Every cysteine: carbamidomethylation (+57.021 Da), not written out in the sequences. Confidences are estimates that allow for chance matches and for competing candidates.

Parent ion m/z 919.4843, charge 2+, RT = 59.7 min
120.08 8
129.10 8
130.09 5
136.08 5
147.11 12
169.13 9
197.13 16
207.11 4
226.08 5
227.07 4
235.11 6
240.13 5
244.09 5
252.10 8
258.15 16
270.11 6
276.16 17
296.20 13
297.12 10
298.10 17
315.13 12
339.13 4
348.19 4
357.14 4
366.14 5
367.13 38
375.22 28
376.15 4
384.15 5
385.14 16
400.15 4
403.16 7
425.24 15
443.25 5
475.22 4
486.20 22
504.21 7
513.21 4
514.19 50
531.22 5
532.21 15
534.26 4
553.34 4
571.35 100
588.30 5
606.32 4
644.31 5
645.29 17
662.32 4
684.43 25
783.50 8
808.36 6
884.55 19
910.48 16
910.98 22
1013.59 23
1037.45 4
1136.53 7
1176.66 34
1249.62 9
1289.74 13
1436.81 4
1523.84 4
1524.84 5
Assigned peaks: 147.11 (y1+ +K), 276.16 (y2+ +E), 375.22 (y3+ +V), 571.35 (y5+ +PV), 684.43 (y6+ +L), 783.50 (y7+ +V), 884.55 (y8+ +T), 1013.59 (y9+ +E), 1176.66 (y10+ +Y), 1289.74 (y11+ +L), 1436.81 (y12+ +F), 1523.84 (y13+ +S), 244.09 (b2+ +QN(deam)), 315.13 (b3+ +A), 662.32 (b6+ +SFL), 129.10 (y1-H2O+), 130.09 (y1-NH3+), 258.15 (y2-H2O+), 553.34 (y5-H2O+), 226.08 (b2-H2O+), 227.07 (b2-NH3+), 297.12 (b3-H2O+), 298.10 (b3-NH3+), 384.15 (b4-H2O+), 385.14 (b4-NH3+), 531.22 (b5-H2O+), 532.21 (b5-NH3+), 644.31 (b6-H2O+), 645.29 (b6-NH3+), 808.36 (b7-NH3+), 1136.53 (b10-H2O+), 1249.62 (b11-H2O+), 910.48 (precursor-H2O++), 169.13 (internal PV-CO), 197.13 (internal PV), 207.11 (internal SF-CO), 235.11 (internal SF), 296.20 (internal PVV), 348.19 (internal SFL), 425.24 (internal PVVE), 443.25 (internal ETVL), 120.08 (F immonium), 136.08 (Y immonium), 910.98 (precursor-H2O++ isotope), 1524.84 (y13+ isotope)
Assignment: QN(deam)ASFLYETVLPVVEK
Estimated confidence: 99%
Chemical formula: C85H132N18O27 | Monoisotopic mass: 1836.9509 Da | Protein match: Exocyst complex component 8 (EXOC8, Q8IYI6) | Residues: 676-691 | Precursor neutral mass: 1836.954 Da

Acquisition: Organism: Homo sapiens. Proteolytic enzyme: trypsin. Fragmented by HCD.